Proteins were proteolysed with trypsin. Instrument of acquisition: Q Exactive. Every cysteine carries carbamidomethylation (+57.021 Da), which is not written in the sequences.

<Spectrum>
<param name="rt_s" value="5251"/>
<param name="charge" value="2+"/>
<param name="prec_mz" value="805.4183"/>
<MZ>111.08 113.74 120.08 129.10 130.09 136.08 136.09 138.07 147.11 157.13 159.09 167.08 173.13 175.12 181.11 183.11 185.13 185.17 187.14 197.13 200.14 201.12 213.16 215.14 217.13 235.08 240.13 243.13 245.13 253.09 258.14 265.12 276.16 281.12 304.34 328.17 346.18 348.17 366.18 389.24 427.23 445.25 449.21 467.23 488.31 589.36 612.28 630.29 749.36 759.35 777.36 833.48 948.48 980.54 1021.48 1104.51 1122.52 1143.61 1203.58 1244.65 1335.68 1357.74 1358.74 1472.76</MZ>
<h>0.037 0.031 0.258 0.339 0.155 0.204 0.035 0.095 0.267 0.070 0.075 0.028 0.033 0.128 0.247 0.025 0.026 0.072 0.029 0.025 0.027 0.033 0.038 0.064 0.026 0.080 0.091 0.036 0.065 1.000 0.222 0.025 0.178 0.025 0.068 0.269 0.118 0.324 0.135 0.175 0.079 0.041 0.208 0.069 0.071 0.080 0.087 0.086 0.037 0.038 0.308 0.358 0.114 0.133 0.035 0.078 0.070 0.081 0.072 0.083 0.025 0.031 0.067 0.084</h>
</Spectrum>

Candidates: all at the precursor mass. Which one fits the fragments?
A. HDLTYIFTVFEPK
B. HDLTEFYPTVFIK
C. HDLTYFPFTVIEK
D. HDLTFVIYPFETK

The peptide is HDLTYFPFTVIEK (C). Ion types: b and y; matched: 10 for A, 10 for B, 18 for C and 8 for D.

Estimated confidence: 99%
Fragment matches:
immonium F: 120.08
y1-H2O: 129.10
y1-NH3: 130.09
immonium Y: 136.08
y1: 147.11
internal TV-CO: 173.13
internal TV-H2O: 183.11
internal VI-CO: 185.17
internal LT-CO: 187.14
internal LT-H2O: 197.13
internal TV: 201.12
internal VI: 213.16
internal LT: 215.14
internal FP-CO: 217.13
b2-H2O: 235.08
internal IE: 243.13
internal FP: 245.13
b2: 253.09
y2-H2O: 258.14
internal TY: 265.12
y2: 276.16
internal PFT-H2O: 328.17
internal PFT: 346.18
b3-H2O: 348.17
b3: 366.18
y3: 389.24
internal PFTV: 445.25
b4-H2O: 449.21
b4: 467.23
y4: 488.31
y5: 589.36
b5-H2O: 612.28
b5: 630.29
a6: 749.36
b6-H2O: 759.35
b6: 777.36
y7: 833.48
y8: 980.54
b8: 1021.48
b9-H2O: 1104.51
b9: 1122.52
y9: 1143.61
b10-H2O: 1203.58
y10: 1244.65
y11: 1357.74
y12: 1472.76